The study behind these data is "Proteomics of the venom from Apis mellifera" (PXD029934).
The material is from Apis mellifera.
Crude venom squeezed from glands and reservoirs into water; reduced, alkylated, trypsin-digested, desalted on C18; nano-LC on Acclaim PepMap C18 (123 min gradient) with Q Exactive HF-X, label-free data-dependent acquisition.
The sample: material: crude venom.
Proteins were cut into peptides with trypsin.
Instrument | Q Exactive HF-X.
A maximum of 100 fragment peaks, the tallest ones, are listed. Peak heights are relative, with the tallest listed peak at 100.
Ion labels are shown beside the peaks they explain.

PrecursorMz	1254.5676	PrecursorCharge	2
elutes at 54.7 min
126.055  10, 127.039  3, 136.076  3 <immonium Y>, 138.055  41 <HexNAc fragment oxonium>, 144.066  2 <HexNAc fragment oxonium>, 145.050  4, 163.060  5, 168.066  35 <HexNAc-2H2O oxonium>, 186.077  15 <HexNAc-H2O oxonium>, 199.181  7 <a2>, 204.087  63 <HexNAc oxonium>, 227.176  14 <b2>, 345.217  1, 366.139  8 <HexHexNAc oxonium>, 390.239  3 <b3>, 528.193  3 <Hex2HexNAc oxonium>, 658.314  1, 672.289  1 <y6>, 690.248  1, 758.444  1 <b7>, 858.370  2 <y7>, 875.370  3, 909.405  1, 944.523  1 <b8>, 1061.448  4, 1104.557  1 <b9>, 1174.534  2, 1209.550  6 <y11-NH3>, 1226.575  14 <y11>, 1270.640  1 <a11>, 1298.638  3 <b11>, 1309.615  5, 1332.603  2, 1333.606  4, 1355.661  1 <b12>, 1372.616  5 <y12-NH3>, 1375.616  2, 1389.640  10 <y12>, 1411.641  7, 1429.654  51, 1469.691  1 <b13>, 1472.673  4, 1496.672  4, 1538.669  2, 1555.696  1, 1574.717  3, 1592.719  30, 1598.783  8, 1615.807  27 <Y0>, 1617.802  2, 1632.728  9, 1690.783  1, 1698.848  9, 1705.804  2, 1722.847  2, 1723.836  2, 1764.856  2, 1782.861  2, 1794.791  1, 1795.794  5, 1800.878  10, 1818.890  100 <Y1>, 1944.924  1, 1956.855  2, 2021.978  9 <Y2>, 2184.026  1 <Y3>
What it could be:
#1 IIYPGTLWC(+57.02)GHGN(+892.32)K	0.90
PTMs: carbamidomethylation on C9 and an N-glycan of composition HexNAc2Hex3 on N13 | Formula: C108H166N22O44S | Error: +2.3 ppm | Intensity explained: 65% | Backbone bonds with an ion: 8 of 13 | Protein's organism: Apis mellifera | Order not shown by the fragments: P4-L7, G10-H11